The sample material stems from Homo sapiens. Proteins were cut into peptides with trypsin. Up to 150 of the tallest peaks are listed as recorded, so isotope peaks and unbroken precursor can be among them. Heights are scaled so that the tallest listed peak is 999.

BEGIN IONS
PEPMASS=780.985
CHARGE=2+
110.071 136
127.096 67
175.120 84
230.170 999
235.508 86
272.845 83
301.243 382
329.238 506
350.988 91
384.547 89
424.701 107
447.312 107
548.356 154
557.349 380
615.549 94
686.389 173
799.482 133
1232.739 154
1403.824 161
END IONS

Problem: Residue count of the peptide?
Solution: 10 residues.

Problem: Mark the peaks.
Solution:
- y2, 447.31
- y3, 548.36
- y9, 1232.74
- b1, 329.24
- b3, 557.35
- b4, 686.39
- b5, 799.48
- a1, 301.24
- intact tag, 230.17

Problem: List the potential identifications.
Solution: (tmt)-VLDELTLTK(tmt)A - high, 99%

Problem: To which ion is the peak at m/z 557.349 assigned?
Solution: Ion: b3. m/z: 557.349. Corresponds to the first 3 residues (VLD), charge 1+.

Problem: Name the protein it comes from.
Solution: Keratin, type I cytoskeletal 10 (KRT10, P13645), residues 258 to 267.